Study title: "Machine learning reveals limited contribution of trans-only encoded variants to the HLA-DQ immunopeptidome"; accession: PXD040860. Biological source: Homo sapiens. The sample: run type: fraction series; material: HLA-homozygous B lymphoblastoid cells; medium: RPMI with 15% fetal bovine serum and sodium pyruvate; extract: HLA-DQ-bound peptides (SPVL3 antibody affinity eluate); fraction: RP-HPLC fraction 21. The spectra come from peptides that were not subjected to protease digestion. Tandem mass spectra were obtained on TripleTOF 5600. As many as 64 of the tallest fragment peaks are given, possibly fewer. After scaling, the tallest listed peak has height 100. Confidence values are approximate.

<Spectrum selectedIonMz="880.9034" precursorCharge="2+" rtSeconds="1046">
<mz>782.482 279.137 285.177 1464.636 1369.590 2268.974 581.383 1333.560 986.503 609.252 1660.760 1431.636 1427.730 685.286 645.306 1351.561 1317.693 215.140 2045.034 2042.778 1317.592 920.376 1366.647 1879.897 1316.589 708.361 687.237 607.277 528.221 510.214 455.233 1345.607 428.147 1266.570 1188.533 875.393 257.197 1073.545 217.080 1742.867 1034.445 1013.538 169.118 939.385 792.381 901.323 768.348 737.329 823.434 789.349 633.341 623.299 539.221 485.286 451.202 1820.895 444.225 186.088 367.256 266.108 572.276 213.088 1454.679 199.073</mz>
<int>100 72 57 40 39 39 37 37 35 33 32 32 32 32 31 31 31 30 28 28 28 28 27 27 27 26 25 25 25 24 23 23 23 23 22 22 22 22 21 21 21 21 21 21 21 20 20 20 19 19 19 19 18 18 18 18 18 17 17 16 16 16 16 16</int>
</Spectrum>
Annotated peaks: y2 at 279.137, b13-18 at 1464.636, b12 at 1369.590, y8 at 986.503, y12 at 1431.636, b12^2 at 685.286, b12-18 at 1351.561, y2-64 at 215.140, y11 at 1317.592, b8-18 at 920.376, y10 at 1188.533, b2 at 217.080, y7 at 823.434, b2-18 at 199.073
Match: DTLNEDSYKDSTLIM[Oxidation], 99%
PTMs: oxidation on M15 | Molecular formula: C73H117N17O31S | Share of listed intensity explained: 26% | Cleavages seen: 8 of 14 | Measured neutral mass: 1759.792 Da | Residues whose order the peaks leave open: D1-T2, D6-S7, K9-T12, I14-M15